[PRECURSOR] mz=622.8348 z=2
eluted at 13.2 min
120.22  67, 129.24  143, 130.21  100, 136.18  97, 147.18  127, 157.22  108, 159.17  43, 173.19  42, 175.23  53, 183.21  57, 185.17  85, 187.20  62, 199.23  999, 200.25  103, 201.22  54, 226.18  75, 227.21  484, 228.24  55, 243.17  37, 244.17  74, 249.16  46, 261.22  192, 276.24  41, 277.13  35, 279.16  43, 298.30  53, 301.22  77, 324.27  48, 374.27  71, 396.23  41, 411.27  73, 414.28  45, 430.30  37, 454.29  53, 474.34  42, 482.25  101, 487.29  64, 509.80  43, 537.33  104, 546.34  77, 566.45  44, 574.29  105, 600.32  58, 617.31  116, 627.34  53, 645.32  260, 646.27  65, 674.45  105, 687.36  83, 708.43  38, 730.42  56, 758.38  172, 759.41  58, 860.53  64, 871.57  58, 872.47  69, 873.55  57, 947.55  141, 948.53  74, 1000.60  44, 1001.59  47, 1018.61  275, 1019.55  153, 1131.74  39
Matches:
#1 LLASGEHYINK: 0.99
PTMs: none
Calculated monoisotopic mass: 1243.6561 Da
Precursor mass error: -0.8 ppm
Explained intensity: 56%
Backbone bonds with an ion: 9 of 10
From protein: RNA-binding protein squid (725626, A0A7M7GWU1)
Position in protein: 116-126
Species: Apis mellifera
Neutral mass: 1243.655 Da
Order not fixed by the main ion series: G5-E6
Assigned peaks:
mz,ion
147.18,y1
261.22,y2
374.27,y3
537.33,y4
674.45,y5
860.53,y7
947.55,y8
474.34,y8++
1018.61,y9
509.80,y9++
1131.74,y10
566.45,y10++
227.21,b2
298.30,b3
708.43,b7
871.57,b8
129.24,y1-H2O
243.17,y2-H2O
244.17,y2-NH3
1000.60,y9-H2O
1001.59,y9-NH3
199.23,a2
136.18,immonium Y
948.53,y8 M+1
1019.55,y9 M+1

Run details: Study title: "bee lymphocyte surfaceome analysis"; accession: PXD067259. Source species: Apis mellifera. The study maps the cell surface proteome (surfaceome) of honey bee hemocytes to catalogue proteins that mediate immune cell interactions. Hemocytes were shaved with trypsin to release surface peptides, which were analysed by shotgun proteomics alongside transcriptomics. Experimental condition: material: hemocytes; extract: cell-surface tryptic shaving peptides. The proteins underwent trypsin digestion. Mass spectrometer Orbitrap Exploris 240, fragmentation HCD. Low-resolution MS/MS; allow 0.5 m/z on fragment masses.